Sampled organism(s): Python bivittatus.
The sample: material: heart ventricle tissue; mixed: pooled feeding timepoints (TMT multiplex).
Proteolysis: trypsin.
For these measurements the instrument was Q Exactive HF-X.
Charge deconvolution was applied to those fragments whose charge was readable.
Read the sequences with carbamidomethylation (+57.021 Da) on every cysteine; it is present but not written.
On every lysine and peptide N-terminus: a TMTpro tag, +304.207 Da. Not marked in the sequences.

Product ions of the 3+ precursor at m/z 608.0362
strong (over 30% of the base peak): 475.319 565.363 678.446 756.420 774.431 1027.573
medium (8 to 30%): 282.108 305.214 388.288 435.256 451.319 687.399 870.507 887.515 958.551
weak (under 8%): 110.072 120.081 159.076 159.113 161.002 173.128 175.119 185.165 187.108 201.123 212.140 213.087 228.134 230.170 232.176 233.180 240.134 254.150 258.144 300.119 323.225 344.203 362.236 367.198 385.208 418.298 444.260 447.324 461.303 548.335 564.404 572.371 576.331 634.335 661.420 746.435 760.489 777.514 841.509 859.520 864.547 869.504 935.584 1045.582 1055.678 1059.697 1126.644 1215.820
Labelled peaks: {"451.32": "y1", "565.36": "y2", "678.45": "y3", "777.51": "y4", "864.55": "y5", "935.58": "y6", "362.24": "b1", "475.32": "b2", "572.37": "b3", "687.40": "b4", "774.43": "b5", "887.52": "b6", "958.55": "b7", "1045.58": "b8", "548.34": "y2-NH3", "661.42": "y3-NH3", "760.49": "y4-NH3", "756.42": "b5-H2O", "869.50": "b6-H2O", "1027.57": "b8-H2O", "1126.64": "b9-H2O", "447.32": "a2", "746.44": "a5", "859.52": "a6", "159.08": "int AS", "159.11": "int SV-CO", "173.13": "int SI-CO", "187.11": "int SV", "201.12": "int SI", "213.09": "int PD", "228.13": "int LN", "240.13": "int ASV-H2O", "258.14": "int ASV", "282.11": "int PDS-H2O", "300.12": "int PDS", "305.21": "intact tag"}
Rank 1: GLPDSIASVLNK
Chance of being right: 0.99
Calculated mass: 1821.0857 Da
Share of listed intensity explained: 85%
Cleavages seen: 11 of 11
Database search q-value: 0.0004
Source protein: UTP--glucose-1-phosphate uridylyltransferase (UGP2, A0A9F5J0M0)
Residues: 124-135
Taxon: Python bivittatus
Neutral mass: 1821.087 Da
Residues whose order the peaks leave open: none